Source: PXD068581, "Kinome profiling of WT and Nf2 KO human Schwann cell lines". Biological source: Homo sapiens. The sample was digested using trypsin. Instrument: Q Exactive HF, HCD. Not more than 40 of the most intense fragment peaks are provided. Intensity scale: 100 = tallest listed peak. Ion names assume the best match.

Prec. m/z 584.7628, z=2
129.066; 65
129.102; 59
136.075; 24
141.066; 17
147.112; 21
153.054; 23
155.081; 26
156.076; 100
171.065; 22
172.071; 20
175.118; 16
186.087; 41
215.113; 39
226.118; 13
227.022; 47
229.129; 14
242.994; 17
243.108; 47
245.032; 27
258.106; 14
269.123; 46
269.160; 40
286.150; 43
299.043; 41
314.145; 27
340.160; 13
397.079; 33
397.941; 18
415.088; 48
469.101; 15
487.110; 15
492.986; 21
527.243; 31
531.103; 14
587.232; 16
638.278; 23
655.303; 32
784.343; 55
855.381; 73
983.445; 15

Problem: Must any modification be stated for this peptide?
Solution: No modification to report.

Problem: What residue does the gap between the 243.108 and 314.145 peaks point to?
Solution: The difference is 71.037, which corresponds to alanine (A), residue mass 71.037.

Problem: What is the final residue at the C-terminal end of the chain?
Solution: It is histidine (H).

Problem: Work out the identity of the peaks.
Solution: 156.076 is y1; 269.160 is y2; 527.243 is y4; 655.303 is y5; 784.343 is y6; 855.381 is y7; 983.445 is y9; 129.066 is b2; 186.087 is b3; 243.108 is b4; 314.145 is b5; 638.278 is y5-NH3; 215.113 is a4; 286.150 is a5; 172.071 is GGG internal; 258.106 is EQ internal

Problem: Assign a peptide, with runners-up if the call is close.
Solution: AGGGAAEQEELH, probability 99%

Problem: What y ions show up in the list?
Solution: y1, y2, y4, y5, y6, y7 and y9.

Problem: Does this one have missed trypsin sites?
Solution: No missed sites.

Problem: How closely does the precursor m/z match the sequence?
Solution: The mass error is -3.9 ppm, as the calculated m/z is 584.7651.

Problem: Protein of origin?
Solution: Serine/threonine-protein kinase Nek9 (NEK9, Q8TD19), residues 40 to 51.